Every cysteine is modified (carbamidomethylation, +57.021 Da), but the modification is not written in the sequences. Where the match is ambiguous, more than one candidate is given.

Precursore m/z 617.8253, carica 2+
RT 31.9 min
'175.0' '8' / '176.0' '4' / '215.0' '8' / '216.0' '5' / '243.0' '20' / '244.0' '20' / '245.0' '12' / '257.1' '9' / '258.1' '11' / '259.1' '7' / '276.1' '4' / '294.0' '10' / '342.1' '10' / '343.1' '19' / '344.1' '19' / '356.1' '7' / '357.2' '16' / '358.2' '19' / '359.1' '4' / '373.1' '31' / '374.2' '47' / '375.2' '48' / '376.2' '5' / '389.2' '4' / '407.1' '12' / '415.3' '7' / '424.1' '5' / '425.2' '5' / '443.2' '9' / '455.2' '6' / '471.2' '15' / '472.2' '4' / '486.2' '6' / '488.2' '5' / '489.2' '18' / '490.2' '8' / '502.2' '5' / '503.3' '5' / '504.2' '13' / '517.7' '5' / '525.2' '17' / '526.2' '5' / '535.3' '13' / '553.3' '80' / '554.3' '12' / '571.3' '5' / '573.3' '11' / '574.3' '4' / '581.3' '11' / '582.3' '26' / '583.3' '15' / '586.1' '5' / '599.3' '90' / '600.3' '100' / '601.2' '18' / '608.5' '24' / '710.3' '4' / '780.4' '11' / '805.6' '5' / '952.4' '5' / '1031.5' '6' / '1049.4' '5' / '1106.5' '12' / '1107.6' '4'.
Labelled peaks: 424.1 y4; 525.2 y5 +T; 780.4 y8 +GVV; 952.4 y10 +GD; 1049.4 y11 +P; 1106.5 y12 +G; 455.2 b5; 710.3 b8 +GVV; 407.1 y4-NH3; 526.2 y5 13C; 1107.6 y12 13C
Leading candidate: KGPGDGVVTGYGK
Confidence: 0.99
Theoretical neutral mass: 1233.6354 Da | Protein: Propionyl-CoA carboxylase beta chain (HNR31_000121, A0A7W0BYS4) | Position in protein: 71-83 | Species: Thermaerobacillus caldiproteolyticus | Stretches of unproven order: G4-D5, G6-V8, G10-K13

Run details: Biological source: Thermaerobacillus caldiproteolyticus. Experimental condition: strain: 1A02591; material: culture supernatant (secretome); medium: casein medium (0.3% casein, 0.2% yeast extract, artificial seawater, pH 7.5); time: 12 h growth at 55°C; extract: TCA/acetone precipitated proteins, trypsin digest; genome: JAEILW000000000. Enzymatic digestion was performed using trypsin. Instrument: LTQ Orbitrap Elite, CID. Fragment masses are of low resolution, good to about 0.5 m/z.